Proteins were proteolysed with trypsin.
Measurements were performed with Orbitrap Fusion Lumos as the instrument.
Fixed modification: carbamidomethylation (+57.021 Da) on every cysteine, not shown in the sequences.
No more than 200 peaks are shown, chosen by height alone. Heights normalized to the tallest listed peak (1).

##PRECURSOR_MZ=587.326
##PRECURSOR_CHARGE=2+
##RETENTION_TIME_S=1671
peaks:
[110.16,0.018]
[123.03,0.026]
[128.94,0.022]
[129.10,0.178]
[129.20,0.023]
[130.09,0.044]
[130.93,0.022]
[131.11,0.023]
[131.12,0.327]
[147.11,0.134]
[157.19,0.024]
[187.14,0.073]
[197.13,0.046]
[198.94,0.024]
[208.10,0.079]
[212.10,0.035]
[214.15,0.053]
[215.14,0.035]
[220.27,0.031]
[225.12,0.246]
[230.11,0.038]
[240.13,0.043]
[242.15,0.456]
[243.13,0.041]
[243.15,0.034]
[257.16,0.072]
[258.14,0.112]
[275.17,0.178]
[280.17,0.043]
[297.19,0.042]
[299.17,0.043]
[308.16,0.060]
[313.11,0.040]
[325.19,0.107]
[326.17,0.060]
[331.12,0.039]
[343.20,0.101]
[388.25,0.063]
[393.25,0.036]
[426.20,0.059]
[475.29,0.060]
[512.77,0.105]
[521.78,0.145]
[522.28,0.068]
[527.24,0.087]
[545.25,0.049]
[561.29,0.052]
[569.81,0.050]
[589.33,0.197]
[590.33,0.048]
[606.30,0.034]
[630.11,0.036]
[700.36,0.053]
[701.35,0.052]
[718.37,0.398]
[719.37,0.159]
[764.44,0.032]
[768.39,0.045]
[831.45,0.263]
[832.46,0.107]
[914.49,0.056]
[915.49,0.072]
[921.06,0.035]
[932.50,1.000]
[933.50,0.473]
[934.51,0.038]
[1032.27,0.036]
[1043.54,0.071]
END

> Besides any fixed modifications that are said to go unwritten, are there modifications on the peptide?
Negative.

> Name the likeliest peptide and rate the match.
LQTIENSIQK - 0.99

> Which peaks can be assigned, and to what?
932.50	y(8)
933.50	y(8) 13C
242.15	b(2)
718.37	y(6)
831.45	y(7)
225.12	b(2)-NH3
589.33	y(5)
275.17	y(2)
129.10	y(1)-H2O
719.37	y(6) 13C
521.78	y(9)-H2O^2
147.11	y(1)
258.14	y(2)-NH3
325.19	b(3)-H2O
832.46	y(7) 13C
343.20	b(3)
187.14	int. TI-CO
257.16	y(2)-H2O
1043.54	y(9)-NH3
522.28	y(9)-H2O^2 13C
388.25	y(3)
326.17	b(3)-NH3
475.29	y(4)
914.49	y(8)-H2O
214.15	a(2)
700.36	y(6)-H2O
701.35	y(6)-NH3
590.33	y(5) 13C
197.13	int. TI-H2O
768.39	b(7)-H2O
130.09	y(1)-NH3
243.13	int. IE
313.11	int. ENS-H2O
331.12	int. ENS
230.11	int. QT
934.51	y(8) 13C2
215.14	int. TI
212.10	int. QT-H2O
243.15	b(2) 13C

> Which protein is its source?
Glyoxalase (Fjoh_2844, A5FG01), residues 69 to 78.